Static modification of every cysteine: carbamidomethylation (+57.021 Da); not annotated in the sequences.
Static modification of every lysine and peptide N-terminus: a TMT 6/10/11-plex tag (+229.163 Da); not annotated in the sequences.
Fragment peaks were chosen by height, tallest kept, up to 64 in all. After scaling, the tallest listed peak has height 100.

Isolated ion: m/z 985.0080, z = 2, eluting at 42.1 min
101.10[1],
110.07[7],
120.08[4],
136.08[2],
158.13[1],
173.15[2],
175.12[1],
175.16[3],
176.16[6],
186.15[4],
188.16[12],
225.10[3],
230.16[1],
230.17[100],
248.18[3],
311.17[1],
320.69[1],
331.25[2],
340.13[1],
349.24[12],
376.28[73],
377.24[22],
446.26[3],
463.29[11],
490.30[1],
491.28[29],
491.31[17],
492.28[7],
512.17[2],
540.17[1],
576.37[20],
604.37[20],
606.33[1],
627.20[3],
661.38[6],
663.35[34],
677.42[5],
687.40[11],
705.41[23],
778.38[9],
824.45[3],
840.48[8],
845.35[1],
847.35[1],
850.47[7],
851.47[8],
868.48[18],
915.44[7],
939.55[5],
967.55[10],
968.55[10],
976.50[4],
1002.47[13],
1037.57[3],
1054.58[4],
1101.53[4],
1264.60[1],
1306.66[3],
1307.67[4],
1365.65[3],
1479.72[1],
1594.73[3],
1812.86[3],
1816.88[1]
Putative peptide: FNLTYVSHDGDDK (confidence 99%)
Modifications: only the fixed ones
Molecular formula: C82[13C]8H135N19[15N]2O28
Calculated mass: 1967.9995 Da
Mass error: +1.0 ppm
Explained intensity: 85%
Bond coverage: 12 of 12
Source protein: Threonine--tRNA ligase 1, cytoplasmic (Tars1, Q9D0R2)
Protein positions: 570-582
Observed mass: 1968.001 Da
Order taken from the database: none
Marked peaks: 110.07: H immonium, 120.08: F immonium, 136.08: Y immonium, 225.10: internal SH, 230.17: whole tag, 340.13: internal SHD, 349.24: a1+, 376.28: y1+, 377.24: b1+, 463.29: a2+, 491.28: b2+, 491.31: y2+, 576.37: a3+, 604.37: b3+, 606.33: y3+, 663.35: y4+, 677.42: a4+, 687.40: b4-H2O+, 705.41: b4+, 778.38: y5+, 840.48: a5+, 850.47: b5-H2O+, 868.48: b5+, 915.44: y6+, 939.55: a6+, 967.55: b6+, 968.55: b6+ isotope, 976.50: precursor-NH3++, 1002.47: y7+, 1054.58: b7+, 1101.53: y8+, 1264.60: y9+, 1306.66: b9+, 1307.67: b9+ isotope, 1365.65: y10+

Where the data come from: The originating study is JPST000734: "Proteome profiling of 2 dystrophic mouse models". Sample from Mus musculus. Protein digestion was performed with trypsin. Spectra from Q Exactive, fragmentation method HCD.